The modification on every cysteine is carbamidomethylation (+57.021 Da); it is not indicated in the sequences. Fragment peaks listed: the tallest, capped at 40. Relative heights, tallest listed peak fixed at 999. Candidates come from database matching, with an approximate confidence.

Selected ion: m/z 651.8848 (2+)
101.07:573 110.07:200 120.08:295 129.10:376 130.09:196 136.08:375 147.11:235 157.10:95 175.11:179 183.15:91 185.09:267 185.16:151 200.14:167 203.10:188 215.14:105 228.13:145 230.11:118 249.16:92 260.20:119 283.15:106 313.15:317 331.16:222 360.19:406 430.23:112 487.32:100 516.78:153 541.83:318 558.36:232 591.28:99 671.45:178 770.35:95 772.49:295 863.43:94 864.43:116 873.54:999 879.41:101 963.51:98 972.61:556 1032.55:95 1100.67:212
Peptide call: TTQVTTLAQVLK
Probability correct: 0.99
PTMs: none; Elemental formula: C57H103N15O19; Calculated mass: 1301.7555 Da; Observed mass: 1301.755 Da; Order not shown by the fragments: Q9-V10
Matched peaks: y1 147.11, y2 260.20, y4 487.32, y5 558.36, y6 671.45, y7 772.49, y8 873.54, y9 972.61, y10 1100.67, b2 203.10, b3 331.16, b4 430.23, y1-H2O 129.10, y1-NH3 130.09, y10-H2O^2 541.83, b2-H2O 185.09, b3-H2O 313.15, a2 175.11, int QV-CO 200.14, int TL 215.14, int QV 228.13, int TQ 230.11, Q immonium 101.07

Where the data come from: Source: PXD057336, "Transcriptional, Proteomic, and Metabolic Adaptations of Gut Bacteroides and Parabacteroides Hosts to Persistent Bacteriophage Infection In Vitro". The proteins underwent trypsin digestion. MS/MS on Orbitrap Exploris 480, fragmentation by HCD.